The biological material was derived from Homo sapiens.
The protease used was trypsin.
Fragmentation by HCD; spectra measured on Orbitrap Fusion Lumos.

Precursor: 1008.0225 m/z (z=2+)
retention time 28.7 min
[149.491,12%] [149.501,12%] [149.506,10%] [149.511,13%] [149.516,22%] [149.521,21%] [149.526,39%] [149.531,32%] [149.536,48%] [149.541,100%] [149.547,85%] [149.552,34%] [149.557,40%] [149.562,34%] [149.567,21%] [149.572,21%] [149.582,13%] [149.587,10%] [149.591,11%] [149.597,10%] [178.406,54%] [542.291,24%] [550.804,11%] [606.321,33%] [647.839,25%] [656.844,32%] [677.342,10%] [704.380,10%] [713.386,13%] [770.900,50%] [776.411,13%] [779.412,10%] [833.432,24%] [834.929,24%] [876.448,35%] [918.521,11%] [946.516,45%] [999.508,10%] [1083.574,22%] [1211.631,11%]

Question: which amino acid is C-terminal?
It is asparagine (N).

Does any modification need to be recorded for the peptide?
Reportable modification: yes; a TMTpro tag on the N-terminus.

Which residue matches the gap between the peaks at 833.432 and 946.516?
Observed difference: 113.084. Matching residue: leucine or isoleucine (L/I). Residue mass: 113.084.

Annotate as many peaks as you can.
| m/z | ion |
|---|---|
| 677.342 | b3 +(tmtpro)-EEN |
| 776.411 | b4 +V |
| 833.432 | b5 +G |
| 946.516 | b6 +L |
| 1083.574 | b7 +H |
| 542.291 | b7++ |
| 1211.631 | b8 +Q |
| 606.321 | b8++ |
| 656.844 | b9++ +T |
| 713.386 | b10++ +L |
| 770.900 | b11++ +D |
| 834.929 | b12++ +Q |
| 647.839 | b9-H2O++ |
| 704.380 | b10-H2O++ |
| 876.448 | b13-H2O++ |
| 918.521 | a6 |
| 999.508 | parent-NH3++ |

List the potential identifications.
(tmtpro)-EENVGLHQTLDQTLN (99%)

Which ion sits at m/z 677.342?
Peak m/z 677.342 -> b3: the first 3 residues (EEN), charge 1+.

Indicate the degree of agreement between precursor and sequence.
A theoretical m/z of 1008.0219 puts the error at +0.6 ppm.

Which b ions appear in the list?
b3, b4, b5, b6, b7, b8, b9, b10, b11 and b12.